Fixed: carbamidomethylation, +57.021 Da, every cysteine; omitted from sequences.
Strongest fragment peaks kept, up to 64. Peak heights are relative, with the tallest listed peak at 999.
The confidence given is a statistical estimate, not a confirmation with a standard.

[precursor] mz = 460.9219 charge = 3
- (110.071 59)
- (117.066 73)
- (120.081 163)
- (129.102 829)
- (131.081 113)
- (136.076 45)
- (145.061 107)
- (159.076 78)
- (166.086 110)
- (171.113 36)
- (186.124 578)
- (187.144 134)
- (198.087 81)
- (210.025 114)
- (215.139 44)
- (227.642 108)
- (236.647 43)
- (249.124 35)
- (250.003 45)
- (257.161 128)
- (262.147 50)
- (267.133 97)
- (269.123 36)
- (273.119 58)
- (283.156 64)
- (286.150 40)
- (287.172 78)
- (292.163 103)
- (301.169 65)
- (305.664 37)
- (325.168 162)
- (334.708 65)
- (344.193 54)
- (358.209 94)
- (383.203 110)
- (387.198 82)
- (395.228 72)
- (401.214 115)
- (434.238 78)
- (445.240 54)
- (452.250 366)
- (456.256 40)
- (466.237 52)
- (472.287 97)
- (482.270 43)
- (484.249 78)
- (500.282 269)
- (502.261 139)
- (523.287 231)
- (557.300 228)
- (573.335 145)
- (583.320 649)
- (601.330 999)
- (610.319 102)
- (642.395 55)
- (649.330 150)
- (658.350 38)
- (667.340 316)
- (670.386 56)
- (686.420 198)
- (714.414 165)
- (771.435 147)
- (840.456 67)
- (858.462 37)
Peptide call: ERTITIGSAGKTF
Match probability: 85%
Other possibilities: ERTLTIGSAGKTF (confidence 15%)
Mass alone cannot separate the I and L versions.
Mods: none; Elemental formula: C60H101N17O20; Monoisotopic mass: 1379.7409 Da; Intensity explained: 73%; Precursor neutral mass: 1379.744 Da; Order not shown by the fragments: E1-R2
Labelled peaks (best match): 117.066 is internal-GS-CO, 120.081 is imm F, 131.081 is internal-SA-CO, 145.061 is internal-GS, 159.076 is internal-SA, 166.086 is y1, 171.113 is internal-IG, 186.124 is internal-GK, 187.144 is internal-TI-CO, 215.139 is internal-TI, 249.124 is y2-H2O, 257.161 is internal-AGK, 262.147 is y5++, 267.133 is y2, 269.123 is b2-NH3, 273.119 is internal-GSAG, 286.150 is b2, 287.172 is internal-GKT, 292.163 is b5-H2O++, 301.169 is b5++, 305.664 is y6++, 325.168 is y7-H2O++, 344.193 is internal-SAGK, 358.209 is internal-AGKT, 387.198 is b3, 395.228 is y3, 434.238 is y4-H2O, 452.250 is y4, 472.287 is a4, 482.270 is b4-H2O, 500.282 is b4, 523.287 is y5, 573.335 is a5, 583.320 is b5-H2O, 601.330 is b5, 610.319 is y6, 649.330 is y7-H2O, 667.340 is y7, 686.420 is a6, 714.414 is b6, 771.435 is b7, 840.456 is b8-H2O, 858.462 is b8

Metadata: Taxon: Homo sapiens. Recorded for this sample: material: prefrontal cortex, sarkosyl-insoluble filament extract; clinical group: FTLD-TDP type C; extract: sarkosyl-insoluble, chymotrypsin digest; fraction: 3. The enzyme used for digestion was chymotrypsin. Fragmentation: HCD; instrument: Q Exactive Plus.